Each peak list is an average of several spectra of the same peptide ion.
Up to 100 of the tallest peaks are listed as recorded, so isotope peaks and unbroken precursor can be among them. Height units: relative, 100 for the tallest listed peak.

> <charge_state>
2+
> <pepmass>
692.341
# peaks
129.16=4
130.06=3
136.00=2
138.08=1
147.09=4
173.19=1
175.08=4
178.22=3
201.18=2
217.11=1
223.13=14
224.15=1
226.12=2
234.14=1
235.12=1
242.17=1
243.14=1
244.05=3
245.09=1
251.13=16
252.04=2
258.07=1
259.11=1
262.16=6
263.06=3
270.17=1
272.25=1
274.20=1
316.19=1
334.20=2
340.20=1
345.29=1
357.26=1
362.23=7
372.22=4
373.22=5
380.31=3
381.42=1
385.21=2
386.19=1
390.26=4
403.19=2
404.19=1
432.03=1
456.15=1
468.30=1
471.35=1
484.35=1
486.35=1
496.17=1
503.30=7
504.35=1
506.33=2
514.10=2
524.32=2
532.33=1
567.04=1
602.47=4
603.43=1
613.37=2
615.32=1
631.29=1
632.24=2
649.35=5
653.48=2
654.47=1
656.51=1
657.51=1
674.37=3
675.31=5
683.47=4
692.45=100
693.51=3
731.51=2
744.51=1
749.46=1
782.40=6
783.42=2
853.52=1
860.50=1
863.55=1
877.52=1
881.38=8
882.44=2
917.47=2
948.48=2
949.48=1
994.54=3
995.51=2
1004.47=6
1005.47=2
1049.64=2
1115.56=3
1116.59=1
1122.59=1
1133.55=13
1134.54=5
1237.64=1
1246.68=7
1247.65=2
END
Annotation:
147.09 y1
262.16 y2
390.26 y3
503.30 y4
602.47 y5
731.51 y6
860.50 y7
917.47 y8
1004.47 y9
1133.55 y10
1246.68 y11
251.13 b2
380.31 b3
524.32 b5
782.40 b7
881.38 b8
994.54 b9
1122.59 b10
1237.64 b11
129.16 y1-H2O
372.22 y3-H2O
373.22 y3-NH3
486.35 y4-NH3
1115.56 y10-H2O
234.14 b2-NH3
362.23 b3-H2O
506.33 b5-H2O
223.13 a2
496.17 a5
853.52 a8
683.47 precursor-H2O 2+
504.35 y4 M+1
603.43 y5 M+1
783.42 b7 M+1
882.44 b8 M+1
995.51 b9 M+1
1005.47 y9 M+1
1116.59 y10-H2O M+1
1134.54 y10 M+1
1247.65 y11 M+1
First choice: HLESGEEVLQDK
Conf.: 0.99
Formula: C58H94N16O23
Order taken from the database: none

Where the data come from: Sample species: Zea mays. Fragmentation was done with HCD. The fragment scans are low resolution (about ±0.5 m/z).